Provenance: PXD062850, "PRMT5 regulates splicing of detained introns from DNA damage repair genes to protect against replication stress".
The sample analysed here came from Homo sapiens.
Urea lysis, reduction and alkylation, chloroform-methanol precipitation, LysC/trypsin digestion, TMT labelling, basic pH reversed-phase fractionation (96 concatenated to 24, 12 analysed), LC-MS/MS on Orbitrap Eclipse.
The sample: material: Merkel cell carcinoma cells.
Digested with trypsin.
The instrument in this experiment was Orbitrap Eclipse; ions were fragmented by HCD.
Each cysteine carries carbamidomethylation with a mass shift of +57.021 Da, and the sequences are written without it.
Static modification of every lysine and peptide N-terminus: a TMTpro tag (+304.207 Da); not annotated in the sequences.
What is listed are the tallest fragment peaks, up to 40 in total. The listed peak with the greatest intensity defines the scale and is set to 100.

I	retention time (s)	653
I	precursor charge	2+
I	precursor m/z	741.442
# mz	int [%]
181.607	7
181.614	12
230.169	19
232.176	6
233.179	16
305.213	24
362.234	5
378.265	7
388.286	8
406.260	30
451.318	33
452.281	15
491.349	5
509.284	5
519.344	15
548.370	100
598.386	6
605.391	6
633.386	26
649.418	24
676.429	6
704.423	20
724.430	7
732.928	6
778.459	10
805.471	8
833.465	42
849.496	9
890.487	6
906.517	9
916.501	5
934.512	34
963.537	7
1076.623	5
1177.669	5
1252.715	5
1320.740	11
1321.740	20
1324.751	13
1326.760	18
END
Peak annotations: 548.370 is y2; 833.465 is b5; 934.512 is b6; 451.318 is y1; 406.260 is b1; 633.386 is b3; 305.213 is cleaved tag; 649.418 is y3; 704.423 is b4; 519.344 is b2; 778.459 is y4; 849.496 is y5; 906.517 is a6; 805.471 is a5; 963.537 is y6; 378.265 is a1; 605.391 is a3; 676.429 is a4; 732.928 is precursor-NH3++; 1076.623 is y7; 916.501 is b6-H2O; 491.349 is a2
Candidate sequences:
- TLNAETPK | very high, 99%
Modified residues: only the fixed ones
Elemental formula: C53[13C]14H114N12[15N]4O20
Theoretical neutral mass: 1480.8746 Da
Matched intensity: 70%